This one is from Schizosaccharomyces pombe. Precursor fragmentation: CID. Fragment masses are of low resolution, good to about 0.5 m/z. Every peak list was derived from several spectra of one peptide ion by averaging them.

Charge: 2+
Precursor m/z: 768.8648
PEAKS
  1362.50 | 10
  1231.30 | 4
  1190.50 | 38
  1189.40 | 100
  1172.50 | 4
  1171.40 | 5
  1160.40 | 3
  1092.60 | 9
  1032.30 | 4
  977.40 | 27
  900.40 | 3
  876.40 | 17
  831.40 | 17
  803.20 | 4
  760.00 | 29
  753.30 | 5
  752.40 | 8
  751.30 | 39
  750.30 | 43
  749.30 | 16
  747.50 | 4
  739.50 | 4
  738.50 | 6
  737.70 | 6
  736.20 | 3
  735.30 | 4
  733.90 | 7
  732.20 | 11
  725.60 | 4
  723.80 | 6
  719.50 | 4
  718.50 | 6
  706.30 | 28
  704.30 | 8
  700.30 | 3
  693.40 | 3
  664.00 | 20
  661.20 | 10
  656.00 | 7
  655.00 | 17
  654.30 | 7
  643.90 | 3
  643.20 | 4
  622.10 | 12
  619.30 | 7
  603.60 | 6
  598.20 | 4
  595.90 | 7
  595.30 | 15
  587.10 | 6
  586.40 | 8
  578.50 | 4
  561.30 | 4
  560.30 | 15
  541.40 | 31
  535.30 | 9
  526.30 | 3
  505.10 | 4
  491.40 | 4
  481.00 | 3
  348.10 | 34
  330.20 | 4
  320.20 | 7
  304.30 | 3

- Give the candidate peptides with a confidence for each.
  Q[Gln->pyro-Glu]VHPDTGISNQAMR
Conf.: very high, 99%

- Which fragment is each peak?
  y4 505.10 | y5 619.30 | y6 706.30 | y8 876.40 | y9 977.40 | y10 1092.60 | y11 1189.40 | y11^2 595.30 | y12^2 664.00 | b3 348.10 | b5 560.30 | b6 661.20 | b8 831.40 | b10 1032.30 | b11 1160.40 | b13 1362.50 | y11-H2O^2 586.40 | y12-H2O^2 655.00 | b3-H2O 330.20 | b6-H2O 643.20 | b7-H2O 700.30 | b9-H2O 900.40 | a3 320.20 | parent-H2O^2 760.00 | b5 13C 561.30 | y11 13C 1190.50

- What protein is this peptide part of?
  Histone H2B-alpha (htb1, P04913), residues 47 to 60.

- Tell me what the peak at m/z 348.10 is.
  The ion b3 accounts for m/z 348.10: the first 3 residues (QVH), charge 1+.